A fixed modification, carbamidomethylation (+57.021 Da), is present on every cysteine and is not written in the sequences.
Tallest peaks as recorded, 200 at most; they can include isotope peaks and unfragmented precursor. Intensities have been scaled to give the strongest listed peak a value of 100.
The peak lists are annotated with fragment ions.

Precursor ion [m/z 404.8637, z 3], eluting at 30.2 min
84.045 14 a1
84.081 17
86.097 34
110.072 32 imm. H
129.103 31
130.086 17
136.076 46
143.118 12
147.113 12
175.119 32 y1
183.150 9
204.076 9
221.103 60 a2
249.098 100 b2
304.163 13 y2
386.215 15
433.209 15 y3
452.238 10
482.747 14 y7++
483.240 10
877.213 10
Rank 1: (-17.03)-QHVEFREER [very high]
Chemical formula: C52H77N17O17; Precursor mass error: +0.8 ppm; Matched intensity: 55%; Bonds covered: 4 of 8; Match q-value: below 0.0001; Protein: 50S ribosomal protein L33 (rpmG, A0ACD4B5S9); Location: 48-56; Observed mass: 1211.569 Da

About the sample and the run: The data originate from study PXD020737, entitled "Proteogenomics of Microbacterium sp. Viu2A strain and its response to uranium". Source species: Microbacterium sp. Sample details: strain: Viu2A. The peptides come from proteins digested with trypsin. Spectra from Q Exactive HF.